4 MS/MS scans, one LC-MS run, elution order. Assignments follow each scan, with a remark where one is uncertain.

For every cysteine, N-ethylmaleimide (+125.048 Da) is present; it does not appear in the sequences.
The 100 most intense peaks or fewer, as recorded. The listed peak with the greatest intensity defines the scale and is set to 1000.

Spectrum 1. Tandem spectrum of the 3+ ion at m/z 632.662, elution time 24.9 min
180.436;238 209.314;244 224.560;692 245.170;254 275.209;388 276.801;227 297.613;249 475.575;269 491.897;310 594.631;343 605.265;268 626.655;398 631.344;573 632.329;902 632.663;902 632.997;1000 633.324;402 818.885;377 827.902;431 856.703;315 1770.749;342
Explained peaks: nothing assigned
Possible identities: unknown

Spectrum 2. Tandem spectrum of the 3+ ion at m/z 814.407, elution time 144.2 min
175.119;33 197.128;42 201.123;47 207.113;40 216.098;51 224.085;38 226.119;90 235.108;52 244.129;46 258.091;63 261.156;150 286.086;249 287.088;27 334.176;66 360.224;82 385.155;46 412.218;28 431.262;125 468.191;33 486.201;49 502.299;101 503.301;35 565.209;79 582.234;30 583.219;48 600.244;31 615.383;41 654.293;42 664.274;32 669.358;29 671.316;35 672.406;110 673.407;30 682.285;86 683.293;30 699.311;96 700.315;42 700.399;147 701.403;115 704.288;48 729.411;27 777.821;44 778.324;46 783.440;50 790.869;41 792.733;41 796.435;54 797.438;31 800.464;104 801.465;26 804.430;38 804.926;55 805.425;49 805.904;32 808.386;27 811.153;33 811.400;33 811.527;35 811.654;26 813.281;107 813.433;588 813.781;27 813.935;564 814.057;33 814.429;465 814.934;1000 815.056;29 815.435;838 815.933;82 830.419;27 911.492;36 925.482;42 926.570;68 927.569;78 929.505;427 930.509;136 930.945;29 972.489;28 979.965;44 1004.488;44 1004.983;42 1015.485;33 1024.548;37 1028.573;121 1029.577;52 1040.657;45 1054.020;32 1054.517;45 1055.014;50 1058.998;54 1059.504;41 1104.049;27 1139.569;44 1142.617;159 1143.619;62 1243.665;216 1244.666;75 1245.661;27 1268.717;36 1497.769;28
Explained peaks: nothing assigned
Possible identities: no peptide assigned

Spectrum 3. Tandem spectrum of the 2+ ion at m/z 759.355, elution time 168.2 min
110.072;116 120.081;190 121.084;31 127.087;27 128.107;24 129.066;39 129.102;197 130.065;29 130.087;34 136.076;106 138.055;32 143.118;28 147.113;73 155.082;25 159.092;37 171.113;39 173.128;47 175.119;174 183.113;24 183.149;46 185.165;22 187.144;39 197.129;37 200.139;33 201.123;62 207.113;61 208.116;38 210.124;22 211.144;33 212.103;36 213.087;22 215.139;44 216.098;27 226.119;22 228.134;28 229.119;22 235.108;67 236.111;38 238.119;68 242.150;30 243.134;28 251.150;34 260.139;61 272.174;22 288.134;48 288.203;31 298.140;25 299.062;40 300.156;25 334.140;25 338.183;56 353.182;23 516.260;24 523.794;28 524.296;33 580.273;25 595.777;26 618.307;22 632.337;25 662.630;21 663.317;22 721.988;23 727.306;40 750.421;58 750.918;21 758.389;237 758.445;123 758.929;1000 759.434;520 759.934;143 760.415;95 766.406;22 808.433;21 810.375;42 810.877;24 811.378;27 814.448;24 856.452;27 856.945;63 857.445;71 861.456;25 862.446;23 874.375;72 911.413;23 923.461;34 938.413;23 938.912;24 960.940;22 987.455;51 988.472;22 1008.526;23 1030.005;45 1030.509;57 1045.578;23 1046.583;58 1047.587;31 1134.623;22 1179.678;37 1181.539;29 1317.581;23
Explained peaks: 175.119 is y1; 580.273 is y4; 727.306 is y5; 874.375 is y6; 987.455 is y7; 1317.581 is y10; 201.123 is b2; 810.375 is y6-CH4SO; 923.461 is y7-CH4SO; 183.113 is b2-H2O; 298.140 is b3-H2O; 173.128 is a2; 120.081 is immonium F; 121.084 is immonium F iso1; 811.378 is y6-CH4SO iso1
Possible identities:
* LSDSQLFM[+15.9949]EFER [fairly high, 85%]
Modifications: oxidation on M8 | Share of listed intensity explained: 15%

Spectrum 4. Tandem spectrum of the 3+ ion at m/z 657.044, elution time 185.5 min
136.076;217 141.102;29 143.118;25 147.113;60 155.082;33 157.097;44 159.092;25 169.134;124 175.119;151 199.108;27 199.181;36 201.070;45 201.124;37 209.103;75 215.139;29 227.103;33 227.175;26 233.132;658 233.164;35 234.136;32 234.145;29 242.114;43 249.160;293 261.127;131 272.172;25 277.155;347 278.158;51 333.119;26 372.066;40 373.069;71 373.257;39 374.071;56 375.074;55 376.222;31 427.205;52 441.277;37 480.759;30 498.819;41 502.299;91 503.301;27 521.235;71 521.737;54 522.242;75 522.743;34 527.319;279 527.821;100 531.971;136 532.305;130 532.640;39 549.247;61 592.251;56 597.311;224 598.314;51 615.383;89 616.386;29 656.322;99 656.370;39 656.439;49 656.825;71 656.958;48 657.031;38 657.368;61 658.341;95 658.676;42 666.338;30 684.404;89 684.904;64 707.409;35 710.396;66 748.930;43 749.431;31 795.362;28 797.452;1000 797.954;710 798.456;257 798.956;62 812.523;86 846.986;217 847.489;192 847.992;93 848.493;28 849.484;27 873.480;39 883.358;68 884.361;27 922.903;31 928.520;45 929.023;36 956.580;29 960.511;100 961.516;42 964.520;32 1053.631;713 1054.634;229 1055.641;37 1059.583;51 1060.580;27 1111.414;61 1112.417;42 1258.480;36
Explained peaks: 175.119 is y1; 498.819 is y9 2+; 684.404 is y12 2+; 748.930 is y13 2+; 797.452 is y14 2+; 531.971 is y14 3+; 846.986 is y15 2+; 928.520 is y16 2+; 277.155 is b2; 376.222 is b3; 249.160 is a2; 136.076 is immonium Y; 278.158 is b2 iso1; 532.305 is y14 3+ iso1; 532.640 is y14 3+ iso2; 684.904 is y12 2+ iso1; 749.431 is y13 2+ iso1; 797.954 is y14 2+ iso1; 798.456 is y14 2+ iso2; 798.956 is y14 2+ iso3; 847.489 is y15 2+ iso1; 847.992 is y15 2+ iso2; 848.493 is y15 2+ iso3; 929.023 is y16 2+ iso1
Possible identities:
* LYVPELEEIRVSPVVAR [fairly high, 95%]
Modifications: none | Share of listed intensity explained: 43% | Species: Drosophila melanogaster

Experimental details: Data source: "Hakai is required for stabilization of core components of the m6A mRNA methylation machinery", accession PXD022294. The sample was obtained from Drosophila melanogaster. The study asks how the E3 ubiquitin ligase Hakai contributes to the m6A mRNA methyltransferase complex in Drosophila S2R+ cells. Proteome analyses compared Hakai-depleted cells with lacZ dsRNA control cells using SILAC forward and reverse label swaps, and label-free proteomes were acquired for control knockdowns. Sample details: strain: S2R+; material: cells; genotype: control knockdown (lacZ dsRNA). The peptides result from digestion with trypsin. The peptide ions were fragmented by HCD; the mass spectrometer was Q Exactive Plus.